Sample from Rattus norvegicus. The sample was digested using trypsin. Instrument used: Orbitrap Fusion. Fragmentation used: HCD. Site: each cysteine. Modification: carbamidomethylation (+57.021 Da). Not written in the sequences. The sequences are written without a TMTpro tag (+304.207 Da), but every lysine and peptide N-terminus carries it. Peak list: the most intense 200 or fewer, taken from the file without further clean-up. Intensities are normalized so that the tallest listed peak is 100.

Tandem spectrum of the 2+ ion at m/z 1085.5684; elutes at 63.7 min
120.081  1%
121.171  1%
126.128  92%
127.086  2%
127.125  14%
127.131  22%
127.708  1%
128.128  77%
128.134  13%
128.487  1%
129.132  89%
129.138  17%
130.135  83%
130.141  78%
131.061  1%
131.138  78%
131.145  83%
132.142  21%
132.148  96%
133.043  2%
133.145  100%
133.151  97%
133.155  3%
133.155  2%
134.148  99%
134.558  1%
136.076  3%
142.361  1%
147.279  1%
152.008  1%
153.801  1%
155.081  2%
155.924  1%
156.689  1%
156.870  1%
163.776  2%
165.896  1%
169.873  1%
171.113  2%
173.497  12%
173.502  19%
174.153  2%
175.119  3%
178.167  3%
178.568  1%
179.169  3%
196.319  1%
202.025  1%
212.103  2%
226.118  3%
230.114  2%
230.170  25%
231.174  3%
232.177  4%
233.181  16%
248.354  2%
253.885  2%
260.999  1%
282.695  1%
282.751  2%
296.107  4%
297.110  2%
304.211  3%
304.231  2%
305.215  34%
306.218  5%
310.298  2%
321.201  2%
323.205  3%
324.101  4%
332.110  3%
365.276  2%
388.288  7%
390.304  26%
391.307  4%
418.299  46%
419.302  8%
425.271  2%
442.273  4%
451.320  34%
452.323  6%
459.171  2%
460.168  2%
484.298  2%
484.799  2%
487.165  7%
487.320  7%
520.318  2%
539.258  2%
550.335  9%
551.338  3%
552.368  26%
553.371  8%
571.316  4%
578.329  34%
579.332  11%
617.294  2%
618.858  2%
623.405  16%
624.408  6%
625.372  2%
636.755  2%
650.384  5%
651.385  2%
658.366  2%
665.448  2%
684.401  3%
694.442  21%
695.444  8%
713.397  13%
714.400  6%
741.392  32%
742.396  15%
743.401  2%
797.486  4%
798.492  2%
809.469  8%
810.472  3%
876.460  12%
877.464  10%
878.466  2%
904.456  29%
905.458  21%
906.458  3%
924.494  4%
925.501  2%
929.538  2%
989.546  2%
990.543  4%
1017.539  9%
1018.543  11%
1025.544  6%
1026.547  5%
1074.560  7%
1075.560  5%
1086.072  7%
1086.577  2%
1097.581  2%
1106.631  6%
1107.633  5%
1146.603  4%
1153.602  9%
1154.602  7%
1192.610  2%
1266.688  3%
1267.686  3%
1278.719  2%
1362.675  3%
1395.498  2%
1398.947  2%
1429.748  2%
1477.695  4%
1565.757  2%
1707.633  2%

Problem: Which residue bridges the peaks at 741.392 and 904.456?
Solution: Subtraction gives 163.064, which matches the residue mass of tyrosine (Y) (163.063).

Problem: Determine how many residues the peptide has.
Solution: Residues: 14.

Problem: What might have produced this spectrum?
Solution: LCYYIGATDDAATK [firm]

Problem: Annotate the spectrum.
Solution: 133.145: tag reporter; 134.148: tag reporter; 133.151: tag reporter; 132.148: tag reporter; 126.128: tag reporter; 129.132: tag reporter; 130.135: tag reporter; 131.145: tag reporter; 130.141: tag reporter; 131.138: tag reporter; 128.128: tag reporter; 418.299: b1; 578.329: b2; 451.320: y1; 305.215: intact tag; 741.392: b3; 904.456: b4; 390.304: a1; 552.368: y2; 127.131: tag reporter; 132.142: tag reporter; 694.442: y4; 905.458: b4+i; 129.138: tag reporter; 623.405: y3; 742.396: b3+i; 127.125: tag reporter; 713.397: a3; 128.134: tag reporter; 876.460: a4; 579.332: b2+i; 1018.543: b5+i; 877.464: a4+i; 1017.539: b5; 550.335: a2; 1153.602: y9; 809.469: y5; 553.371: y2+i; 419.302: b1+i; 695.444: y4+i; 487.165: internal CYY; 1074.560: b6; 1154.602: y9+i; 1025.544: y7; 452.323: y1+i; 714.400: a3+i; 624.408: y3+i; 1075.560: b6+i; 1026.547: y7+i; 306.218: intact tag+i; 391.307: a1+i; 296.107: internal CY-CO; 924.494: y6; 324.101: internal CY; 906.458: b4+2i; 810.472: y5+i; 1267.686: y10+i; 551.338: a2+i; 133.155: tag reporter; 1266.688: y10; 332.110: internal TDD; 136.076: immonium Y; 989.546: a5; 212.103: internal GAT-H2O; 925.501: y6+i; 878.466: a4+2i; 743.401: b3+2i; 230.114: internal GAT; 1429.748: y11; 133.043: immonium C(cam); 133.155: tag reporter; 171.113: internal IG